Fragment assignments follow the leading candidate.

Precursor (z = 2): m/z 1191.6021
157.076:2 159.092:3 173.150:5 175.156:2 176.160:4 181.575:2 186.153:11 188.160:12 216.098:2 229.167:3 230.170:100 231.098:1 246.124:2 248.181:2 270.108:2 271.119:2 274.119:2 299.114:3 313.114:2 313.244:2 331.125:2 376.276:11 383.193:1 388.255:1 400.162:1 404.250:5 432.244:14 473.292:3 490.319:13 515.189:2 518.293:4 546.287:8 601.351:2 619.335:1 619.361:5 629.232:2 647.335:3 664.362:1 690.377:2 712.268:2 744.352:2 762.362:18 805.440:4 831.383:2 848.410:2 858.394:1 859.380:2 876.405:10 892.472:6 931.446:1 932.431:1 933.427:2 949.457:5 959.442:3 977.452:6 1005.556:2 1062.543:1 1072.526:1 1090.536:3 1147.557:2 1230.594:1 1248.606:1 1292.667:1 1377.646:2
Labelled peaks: 376.276 = y1 | 490.319 = y2 | 619.361 = y3 | 805.440 = y4 | 892.472 = y5 | 1005.556 = y6 | 1292.667 = y9 | 432.244 = b1 | 546.287 = b2 | 647.335 = b3 | 762.362 = b4 | 876.405 = b5 | 977.452 = b6 | 1090.536 = b7 | 1147.557 = b8 | 1248.606 = b9 | 1377.646 = b10 | 473.292 = y2-NH3 | 601.351 = y3-H2O | 744.352 = b4-H2O | 858.394 = b5-H2O | 859.380 = b5-NH3 | 959.442 = b6-H2O | 1072.526 = b7-H2O | 1230.594 = b9-H2O | 404.250 = a1 | 518.293 = a2 | 619.335 = a3 | 848.410 = a5 | 949.457 = a6 | 1062.543 = a7 | 216.098 = int(NT) | 231.098 = int(TE) | 246.124 = int(SW-CO) | 274.119 = int(SW) | 313.114 = int(NTD-H2O) | 331.125 = int(NTD) | 159.092 = Imm-W | 230.170 = whole tag
First choice: (tmt)-W(ox)NTDNTLGTEISWENK(tmt)
Estimated confidence: 0.90
Modified residues: a TMT 6/10/11-plex tag on the N-terminus, oxidation on W1 and a TMT 6/10/11-plex tag on K16
Share of listed intensity explained: 79%
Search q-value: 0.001
Measured neutral mass: 2381.190 Da
Order taken from the database: none

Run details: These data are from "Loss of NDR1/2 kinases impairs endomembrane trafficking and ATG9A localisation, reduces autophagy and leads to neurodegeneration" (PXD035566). Sample from Mus musculus. The sample: strain: C57BL/6J background; material: hippocampus; time: postnatal day 20; extract: total proteome (phospho-enrichment flow-through), high-pH reversed-phase fraction; tmt mix: 5 control and 5 Ndr1/2 double knockout hippocampi; fraction: high-pH fraction 4. Digestion enzyme: trypsin. The peptide ions were fragmented by HCD; the mass spectrometer was Orbitrap Eclipse.